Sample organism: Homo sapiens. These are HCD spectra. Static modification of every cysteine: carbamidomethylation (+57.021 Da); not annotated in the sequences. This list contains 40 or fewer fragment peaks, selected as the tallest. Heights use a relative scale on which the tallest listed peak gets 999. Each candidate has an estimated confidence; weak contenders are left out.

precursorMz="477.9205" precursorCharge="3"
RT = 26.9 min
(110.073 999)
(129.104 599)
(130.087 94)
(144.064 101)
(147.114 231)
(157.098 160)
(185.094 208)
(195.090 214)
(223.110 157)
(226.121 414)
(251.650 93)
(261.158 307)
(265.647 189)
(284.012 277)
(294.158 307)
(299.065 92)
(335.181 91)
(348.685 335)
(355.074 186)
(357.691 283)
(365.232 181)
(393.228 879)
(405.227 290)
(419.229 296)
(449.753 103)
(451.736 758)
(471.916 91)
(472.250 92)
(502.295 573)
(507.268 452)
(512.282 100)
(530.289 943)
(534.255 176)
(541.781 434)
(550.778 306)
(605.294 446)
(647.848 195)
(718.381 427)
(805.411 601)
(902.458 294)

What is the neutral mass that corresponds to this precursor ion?
Result 1430.740 Da; calc: (m/z − 1.00728) × 3.

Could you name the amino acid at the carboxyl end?
K = lysine.

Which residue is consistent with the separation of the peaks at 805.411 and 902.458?
Difference 97.047, in line with proline (P) (residue mass 97.053).

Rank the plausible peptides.
HGVVHPSLADSANK - 99%

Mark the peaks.
147.114	y(1)
261.158	y(2)
419.229	y(4)
534.255	y(5)
605.294	y(6)
718.381	y(7)
805.411	y(8)
902.458	y(9)
451.736	y(9)(2+)
647.848	y(13)(2+)
195.090	b(2)
294.158	b(3)
393.228	b(4)
530.289	b(5)
265.647	b(5)(2+)
357.691	b(7)(2+)
449.753	b(9)(2+)
507.268	b(10)(2+)
550.778	b(11)(2+)
129.104	y(1)-H2O
130.087	y(1)-NH3
512.282	b(5)-H2O
348.685	b(7)-H2O(2+)
405.227	b(8)-H2O(2+)
541.781	b(11)-H2O(2+)
365.232	a(4)
502.295	a(5)
471.916	precursor-H2O(3+)
472.250	precursor-NH3(3+)
157.098	int GV
185.094	int PS
110.073	immonium H

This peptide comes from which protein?
Complex I assembly factor ACAD9, mitochondrial (ACAD9, Q9H845), residues 487 to 500.

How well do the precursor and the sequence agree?
Compared with the calculated m/z (477.9162), the error amounts to +9.1 ppm.

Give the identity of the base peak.
Ion: immonium H. m/z: 110.073. Corresponds to the immonium ion of histidine.